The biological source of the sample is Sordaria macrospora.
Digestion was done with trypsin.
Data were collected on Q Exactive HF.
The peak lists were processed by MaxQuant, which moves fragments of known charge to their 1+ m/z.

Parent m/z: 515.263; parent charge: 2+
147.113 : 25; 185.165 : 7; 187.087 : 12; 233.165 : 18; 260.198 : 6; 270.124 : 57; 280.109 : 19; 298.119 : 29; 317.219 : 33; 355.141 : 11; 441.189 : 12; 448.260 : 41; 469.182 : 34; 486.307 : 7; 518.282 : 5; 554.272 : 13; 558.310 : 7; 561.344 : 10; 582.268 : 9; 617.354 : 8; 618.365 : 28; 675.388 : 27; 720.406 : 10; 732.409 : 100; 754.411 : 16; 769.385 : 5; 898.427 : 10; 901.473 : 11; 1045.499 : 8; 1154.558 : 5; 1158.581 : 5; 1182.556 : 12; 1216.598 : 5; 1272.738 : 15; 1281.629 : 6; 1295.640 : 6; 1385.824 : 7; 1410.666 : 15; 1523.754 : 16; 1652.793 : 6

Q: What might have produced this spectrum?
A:
#1 [Gln->pyro-Glu]-QWGGGIMGIK, 0.99

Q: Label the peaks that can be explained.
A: 147.113 y1, 260.198 y2, 317.219 y3, 448.260 y4, 561.344 y5, 618.365 y6, 675.388 y7, 732.409 y8, 298.119 b2, 355.141 b3, 469.182 b5, 582.268 b6, 280.109 b2-H2O, 270.124 a2, 441.189 a5, 554.272 a6

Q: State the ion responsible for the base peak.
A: Ion: y8. m/z: 732.409. Corresponds to the last 8 residues (GGGIMGIK), charge 1+.

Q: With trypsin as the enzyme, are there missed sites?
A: None present.